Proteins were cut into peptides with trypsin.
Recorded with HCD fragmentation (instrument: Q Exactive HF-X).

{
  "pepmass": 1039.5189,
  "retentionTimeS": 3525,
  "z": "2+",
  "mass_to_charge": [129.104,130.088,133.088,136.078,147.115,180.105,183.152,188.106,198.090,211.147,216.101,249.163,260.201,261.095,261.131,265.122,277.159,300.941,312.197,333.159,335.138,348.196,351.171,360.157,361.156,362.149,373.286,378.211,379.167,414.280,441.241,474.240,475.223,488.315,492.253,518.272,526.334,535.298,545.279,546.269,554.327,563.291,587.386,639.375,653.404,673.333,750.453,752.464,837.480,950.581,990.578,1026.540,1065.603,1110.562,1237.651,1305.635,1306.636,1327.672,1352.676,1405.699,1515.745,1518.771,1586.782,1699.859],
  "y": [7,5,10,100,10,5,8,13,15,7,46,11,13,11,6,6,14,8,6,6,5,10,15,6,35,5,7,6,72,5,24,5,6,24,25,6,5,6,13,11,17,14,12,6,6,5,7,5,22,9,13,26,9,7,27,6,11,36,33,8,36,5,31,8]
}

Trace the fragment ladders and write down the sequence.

The uncharged mass of the precursor at m/z 1039.5189 (2+) is 2077.023 Da.

y ions read from the C-terminal end; the starting point is water plus a proton (19.018):
y1 147.115: +128.097 = K
y2 260.201: +113.086 = L/I
y3 373.286: +113.085 = L/I
y4 488.315: +115.029 = D
y5 587.386: +99.071 = V
y6 750.453: +163.067 = Y
y7 837.480: +87.027 = S
y9 1065.603: +228.123 = a gap (could be D + L/I, or E + V, in either order)
y11 1237.651: +172.048 = a gap (could be D + G, in either order)
y12 1352.676: +115.025 = D
y13 1515.745: +163.069 = Y
y14 1586.782: +71.037 = A
y15 1699.859: +113.077 = L/I
Last y ion to whole peptide (MH+): 378.17 = residues left unassigned

b ladder as read from the N-terminus, with a proton (1.007) as the base:
b2 216.101: +215.094 = a gap (could be N + T, or Q + S, in either order)
b3 379.167: +163.066 = Y
b4 492.253: +113.086 = L/I
b5 563.291: +71.038 = A

Combined: (215.094 Da)YLAYD(172.048 Da)(228.123 Da)SYVDLLK. These steps give only the mass of each gap. Each L may be isoleucine.

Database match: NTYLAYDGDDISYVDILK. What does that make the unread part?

215.094 Da is NT, whose residues add up to 215.091.
172.048 Da is GD, whose residues add up to 172.048.
228.123 Da is DI, whose residues add up to 228.111.
Total: 2076.989 Da calculated, 2077.023 Da from the precursor.

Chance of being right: 99%
Fragment annotation: 136.078 imm. Y | 379.167 b3 | 216.101 b2 | 1515.745 y13 | 361.156 b3-H2O | 1352.676 y12 | 1586.782 y14 | 1237.651 y11 | 492.253 b4 | 488.315 y4 | 837.480 y7 | 351.171 a3 | 198.090 b2-H2O | 563.291 b5 | 277.159 YL internal | 188.106 a2 | 545.279 b5-H2O | 260.201 y2 | 587.386 y5 | 249.163 YL-CO internal | 546.269 b5-NH3 | 348.196 YLA internal | 147.115 y1 | 1065.603 y9 | 1699.859 y15 | 750.453 y6 | 373.286 y3 | 129.104 y1-H2O | 265.122 TY internal | 378.211 TYL internal | 535.298 a5 | 475.223 b4-NH3 | 130.088 y1-NH3 | 474.240 b4-H2O